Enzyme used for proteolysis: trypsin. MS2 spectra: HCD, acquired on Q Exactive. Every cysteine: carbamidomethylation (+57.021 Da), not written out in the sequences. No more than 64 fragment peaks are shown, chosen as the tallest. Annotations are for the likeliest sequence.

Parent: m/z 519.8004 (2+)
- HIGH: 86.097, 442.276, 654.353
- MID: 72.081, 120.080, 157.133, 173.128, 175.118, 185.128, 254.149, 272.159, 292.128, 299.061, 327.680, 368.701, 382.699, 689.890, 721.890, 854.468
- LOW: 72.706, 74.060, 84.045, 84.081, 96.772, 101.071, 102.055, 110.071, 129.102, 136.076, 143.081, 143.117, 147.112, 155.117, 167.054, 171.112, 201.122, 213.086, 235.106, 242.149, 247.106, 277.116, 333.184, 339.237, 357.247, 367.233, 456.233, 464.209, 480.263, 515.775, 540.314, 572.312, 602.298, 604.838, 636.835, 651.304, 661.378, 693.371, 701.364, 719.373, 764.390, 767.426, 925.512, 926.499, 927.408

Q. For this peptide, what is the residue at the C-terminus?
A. R (arginine).

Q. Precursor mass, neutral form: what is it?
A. Evaluating 2 × (m/z − 1.00728) gives 1037.586 Da.

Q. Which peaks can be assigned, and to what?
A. y1 +R 175.118, y4 +PLG 442.276, y6 +PD 654.353, y6^2 327.680, y8 +SL 854.468, y9 +A 925.512, b2 +LA 185.128, b3 +S 272.159, b3-H2O 254.149, b4-H2O 367.233, a2 157.133, internal-LG-CO 143.117, internal-LG 171.112, internal-SL-CO 173.128, internal-SL 201.122, internal-PD 213.086, imm L/I 86.097

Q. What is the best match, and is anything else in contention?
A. LASLPDPLGR (99%)

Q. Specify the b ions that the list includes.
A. b2 and b3.

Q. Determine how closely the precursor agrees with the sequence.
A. Theoretical m/z 519.8007; mass error -0.7 ppm.